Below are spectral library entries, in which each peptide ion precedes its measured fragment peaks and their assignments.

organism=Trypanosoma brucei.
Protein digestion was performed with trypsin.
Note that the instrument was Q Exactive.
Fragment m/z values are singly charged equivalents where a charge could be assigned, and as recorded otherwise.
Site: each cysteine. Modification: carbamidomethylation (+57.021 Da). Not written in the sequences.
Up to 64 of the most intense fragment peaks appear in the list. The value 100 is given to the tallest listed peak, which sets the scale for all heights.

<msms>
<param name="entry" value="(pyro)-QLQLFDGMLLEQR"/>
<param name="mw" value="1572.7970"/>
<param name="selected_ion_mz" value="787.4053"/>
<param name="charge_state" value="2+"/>
<mz_array>1399.675 1305.996 1221.624 1165.888 1108.553 961.480 846.452 785.387 697.329 658.385 545.305 535.820 487.253 466.266 438.274 432.220 353.183 303.177 244.166 242.150 238.638 233.165 225.124 197.129 183.149 175.119 172.957 165.829 159.092 147.113 136.077 130.086 130.066 129.102 129.065 120.081 101.072</mz_array>
<intensity_array>3 3 3 2 32 48 32 2 2 13 8 2 3 15 3 13 100 13 3 4 2 4 4 5 4 8 2 2 17 3 2 4 4 5 3 21 22</intensity_array>
<ion>"" "" "y10" "" "y9" "y8" "y7" "b7" "" "y5" "y4" "" "" "b4" "a4" "y3" "b3" "y2" "" "internal LQ" "" "" "b2" "a2" "" "y1" "" "" "" "" "" "" "" "" "" "immonium F" "immonium Q"</ion>
</msms>
Estimated confidence: 99%

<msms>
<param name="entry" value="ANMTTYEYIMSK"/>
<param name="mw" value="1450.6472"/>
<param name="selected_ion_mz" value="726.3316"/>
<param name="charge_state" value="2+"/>
<mz_array>1878.923 1578.773 1549.760 1449.777 1359.719 1266.577 1135.534 1134.629 1102.550 1075.532 1034.486 963.467 933.439 922.476 820.395 770.377 670.320 658.271 641.331 559.324 557.221 495.209 484.184 478.268 466.175 456.178 418.175 401.148 400.165 394.161 383.139 373.154 365.186 325.152 317.128 300.101 293.113 272.107 265.118 258.144 237.123 234.145 233.096 226.118 224.103 216.134 205.101 197.128 186.088 185.092 175.120 169.061 160.079 158.093 147.113 141.066 136.076 130.087 129.102 120.081 110.072 104.053 102.055 101.071</mz_array>
<intensity_array>8 5 5 17 24 8 41 11 35 5 47 5 37 4 5 23 6 4 22 7 7 4 6 19 4 13 4 6 4 9 7 7 37 4 11 9 12 7 7 5 5 27 7 5 9 5 4 4 100 7 8 24 4 7 14 17 14 8 16 5 6 17 6 5</intensity_array>
<ion>"" "" "" "" "" "y10" "y9" "" "" "" "y8" "" "y7" "" "" "y6" "" "" "y5" "" "internal TYEY" "internal TTYE" "" "y4" "" "internal YEY" "b4" "b4-NH3" "b4-H2O" "internal TYE" "" "" "y3" "" "b3" "b3-NH3" "internal YE" "" "internal TY" "" "internal TY-CO" "y2" "internal MT" "" "" "y2-H2O" "internal MT-CO" "" "b2" "" "" "b2-NH3" "" "a2" "y1" "" "immonium Y" "y1-NH3" "y1-H2O" "" "" "immonium M" "immonium E" ""</ion>
</msms>
Estimated confidence: 99%

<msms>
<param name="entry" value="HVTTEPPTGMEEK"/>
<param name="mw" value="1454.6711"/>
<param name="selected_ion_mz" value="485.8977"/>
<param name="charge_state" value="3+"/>
<mz_array>1175.557 967.437 955.479 955.471 888.414 884.432 870.403 791.361 773.350 770.392 742.303 704.292 694.308 676.298 669.343 654.304 645.250 613.269 598.307 593.258 578.305 568.273 550.263 540.279 536.237 532.250 524.248 523.265 522.267 516.212 506.235 469.207 461.247 439.230 421.220 405.198 403.209 395.207 387.187 338.182 288.154 276.154 258.145 256.129 245.624 240.135 237.135 221.092 209.140 199.108 193.097 181.097 175.119 171.113 164.118 147.113 138.066 136.076 130.086 130.050 129.102 110.072 104.053 102.056</mz_array>
<intensity_array>14 6 4 12 68 18 36 100 28 7 5 38 40 9 14 11 5 7 24 33 10 85 39 14 4 8 8 13 5 7 10 4 13 18 26 8 14 6 13 11 4 23 17 4 4 5 81 6 51 4 14 4 5 4 5 15 4 22 11 7 21 53 14 27</intensity_array>
<ion>"" "" "" "" "y8" "" "y8-H2O" "y7" "y7-H2O" "" "" "" "y6" "y6-H2O" "" "" "" "internal PPTGME" "" "y5" "" "b5" "b5-H2O" "a5" "y4" "" "" "" "" "internal PTGME" "" "" "" "b4" "b4-H2O" "y3" "" "" "y3-H2O" "b3" "" "y2" "y2-H2O" "internal PTG" "" "" "b2" "" "a2" "internal PT" "" "internal PT-H2O" "" "internal PT-CO" "" "y1" "" "" "y1-NH3" "" "y1-H2O" "immonium H" "immonium M" "immonium E"</ion>
</msms>
Estimated confidence: 99%

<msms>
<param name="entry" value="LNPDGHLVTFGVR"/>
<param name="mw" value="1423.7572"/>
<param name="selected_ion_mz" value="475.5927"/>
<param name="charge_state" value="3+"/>
<mz_array>1277.629 1197.639 1179.633 1100.587 985.559 950.521 928.537 839.412 818.453 791.476 791.374 773.368 749.397 721.399 711.351 684.439 678.394 664.366 662.341 640.314 619.323 605.318 579.324 520.253 492.259 478.278 458.252 441.225 407.168 379.173 361.200 361.159 331.208 310.114 308.172 288.117 283.143 270.109 242.150 229.629 228.135 213.087 211.108 201.124 200.140 195.089 194.081 187.071 183.113 175.119 173.129 167.093 159.077 158.093 155.082 141.103 136.076 131.118 131.082 129.103 120.081 110.072 104.053 102.056</mz_array>
<intensity_array>6 99 23 38 42 12 25 6 80 52 32 11 5 28 37 9 100 8 72 7 8 12 91 31 13 24 68 15 28 24 7 8 19 11 11 5 12 7 11 17 36 6 34 6 14 18 8 5 56 42 7 9 45 7 5 9 31 13 74 9 43 23 15 11</intensity_array>
<ion>"" "y11" "y11-H2O" "y10" "y9" "" "y8" "" "" "y7" "" "" "" "" "" "" "y6" "" "" "" "internal PDGHLV" "" "y5" "internal PDGHL" "" "y4" "" "" "internal PDGH" "" "" "" "y3" "internal DGH" "internal GHL" "" "" "internal PDG" "" "" "b2" "internal PD" "b2-NH3" "internal VT" "a2" "internal GH" "" "" "internal VT-H2O" "y1" "internal VT-CO" "internal GH-CO" "" "y1-NH3" "" "" "" "" "" "" "immonium F" "immonium H" "" ""</ion>
</msms>
Estimated confidence: 99%

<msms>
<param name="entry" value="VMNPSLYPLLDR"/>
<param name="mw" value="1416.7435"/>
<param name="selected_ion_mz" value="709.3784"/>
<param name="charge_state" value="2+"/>
<mz_array>1187.648 1153.594 1106.532 1073.601 1065.557 1017.417 976.547 954.592 918.494 901.458 891.510 889.516 831.356 789.451 776.432 741.428 676.366 613.368 612.388 603.240 602.342 581.811 541.349 498.342 455.272 442.277 411.187 376.185 357.250 345.159 340.150 298.213 298.176 281.125 280.167 272.172 261.156 246.091 231.116 227.176 217.134 212.103 211.145 203.122 201.123 199.181 185.165 185.092 183.150 175.119 173.129 171.113 155.118 155.082 147.113 136.076 133.043 130.086 129.103 120.081 110.072 104.053 102.055 101.071</mz_array>
<intensity_array>21 15 22 100 7 9 20 5 9 15 7 22 5 10 41 10 8 57 8 5 10 6 6 5 5 15 6 7 6 10 6 5 8 6 7 9 6 9 29 6 5 7 13 35 5 8 9 5 9 26 8 5 21 6 11 16 5 6 20 34 5 9 5 5</intensity_array>
<ion>"y10" "" "" "y9" "" "" "y8" "" "" "" "" "y7" "" "" "y6" "" "" "y5" "" "" "" "" "" "" "" "" "" "" "" "b3" "" "" "internal PSL" "" "internal PSL-H2O" "" "" "internal MN" "b2" "internal LL" "" "internal NP" "internal PL" "a2" "internal SL" "internal LL-CO" "" "internal PS" "internal PL-CO" "y1" "internal SL-CO" "" "" "" "" "immonium Y" "" "" "" "" "" "immonium M" "" ""</ion>
</msms>
Estimated confidence: 99%